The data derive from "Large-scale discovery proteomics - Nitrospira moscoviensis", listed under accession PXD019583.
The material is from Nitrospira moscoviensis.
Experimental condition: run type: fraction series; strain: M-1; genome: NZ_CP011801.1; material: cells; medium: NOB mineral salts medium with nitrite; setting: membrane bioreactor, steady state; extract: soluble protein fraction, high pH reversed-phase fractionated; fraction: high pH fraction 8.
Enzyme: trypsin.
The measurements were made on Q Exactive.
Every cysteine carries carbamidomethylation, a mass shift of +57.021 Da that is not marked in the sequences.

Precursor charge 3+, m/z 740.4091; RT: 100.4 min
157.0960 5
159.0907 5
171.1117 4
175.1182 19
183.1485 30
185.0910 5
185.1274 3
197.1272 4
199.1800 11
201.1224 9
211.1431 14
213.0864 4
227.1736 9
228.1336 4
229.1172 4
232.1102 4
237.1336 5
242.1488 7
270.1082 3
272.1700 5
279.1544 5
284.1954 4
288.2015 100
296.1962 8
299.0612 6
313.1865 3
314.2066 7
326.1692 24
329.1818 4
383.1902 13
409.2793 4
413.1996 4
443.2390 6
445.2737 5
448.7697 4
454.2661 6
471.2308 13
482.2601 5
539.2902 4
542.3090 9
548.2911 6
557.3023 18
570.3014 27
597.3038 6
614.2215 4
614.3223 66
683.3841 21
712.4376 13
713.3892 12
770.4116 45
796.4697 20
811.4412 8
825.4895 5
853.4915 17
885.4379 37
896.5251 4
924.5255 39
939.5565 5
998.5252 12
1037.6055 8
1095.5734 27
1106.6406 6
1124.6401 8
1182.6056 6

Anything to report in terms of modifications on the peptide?
No, there is none to report.

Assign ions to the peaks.
157.0960 internal GV
171.1117 b2
175.1182 y1
183.1485 internal PL-CO
185.0910 internal SP
185.1274 internal AL
199.1800 internal LL-CO
201.1224 internal LS
211.1431 internal PL
227.1736 internal LL
229.1172 internal LD
237.1336 internal HV
242.1488 internal LGA
270.1082 internal PGD
279.1544 y5++
284.1954 internal LLG
288.2015 y2
326.1692 internal PLD
329.1818 internal GALS
383.1902 internal PLDG
413.1996 internal SPLD
443.2390 a4
471.2308 b4
482.2601 internal PLDGV
539.2902 y5-H2O
542.3090 a5
548.2911 y11++
557.3023 y5
570.3014 b5
614.3223 y6
683.3841 b6
713.3892 y7
770.4116 y8
796.4697 b7
825.4895 a8
853.4915 b8
885.4379 y9
896.5251 a9
924.5255 b9
998.5252 y10
1037.6055 b10
1095.5734 y11
1124.6401 b11
1182.6056 y12

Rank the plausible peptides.
GLYHVLLGALSPLDGVGPGDIR
Match probability: 0.99
Not ruled out: none close